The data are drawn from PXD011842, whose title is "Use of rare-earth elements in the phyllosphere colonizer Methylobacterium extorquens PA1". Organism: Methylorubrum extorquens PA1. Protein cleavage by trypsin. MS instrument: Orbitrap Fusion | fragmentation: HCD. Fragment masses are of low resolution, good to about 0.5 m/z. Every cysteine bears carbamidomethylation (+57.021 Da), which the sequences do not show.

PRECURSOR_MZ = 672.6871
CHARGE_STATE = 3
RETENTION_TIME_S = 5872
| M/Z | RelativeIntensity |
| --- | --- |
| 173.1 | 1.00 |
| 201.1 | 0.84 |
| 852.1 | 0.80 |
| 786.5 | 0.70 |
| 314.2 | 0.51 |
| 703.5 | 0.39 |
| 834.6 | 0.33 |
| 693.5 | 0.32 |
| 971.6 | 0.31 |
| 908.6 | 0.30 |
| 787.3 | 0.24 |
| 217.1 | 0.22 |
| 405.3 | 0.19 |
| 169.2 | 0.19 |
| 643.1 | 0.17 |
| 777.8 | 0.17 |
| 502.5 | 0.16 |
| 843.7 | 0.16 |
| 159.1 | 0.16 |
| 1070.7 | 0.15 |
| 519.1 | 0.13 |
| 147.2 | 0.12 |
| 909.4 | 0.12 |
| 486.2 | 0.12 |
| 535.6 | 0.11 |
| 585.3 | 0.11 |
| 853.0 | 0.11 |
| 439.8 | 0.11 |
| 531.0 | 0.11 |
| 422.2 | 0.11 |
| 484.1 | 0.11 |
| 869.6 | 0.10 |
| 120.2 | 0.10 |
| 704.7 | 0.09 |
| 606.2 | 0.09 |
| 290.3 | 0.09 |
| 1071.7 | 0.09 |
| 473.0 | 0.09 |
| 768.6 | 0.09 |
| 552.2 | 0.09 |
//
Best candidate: SLLMWTDVVHMPAIQFK (0.99)
Mods: none; Molecular formula: C94H146N22O23S2; Bonds covered: 13 of 16; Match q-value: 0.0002; Order not fixed by the main ion series: S1-L2, P12-A13, Q15-F16
Assignments: 147.2: y1; 422.2: y3; 535.6: y4; 703.5: y6; 834.6: y7; 971.6: y8; 486.2: y8 2+; 1070.7: y9; 585.3: y10 2+; 643.1: y11 2+; 693.5: y12 2+; 786.5: y13 2+; 852.1: y14 2+; 908.6: y15 2+; 201.1: b2; 314.2: b3; 405.3: y3-NH3; 173.1: a2; 606.2: y15 3+ or y5; 120.2: imm(F); 159.1: imm(W); 1071.7: y9 isotope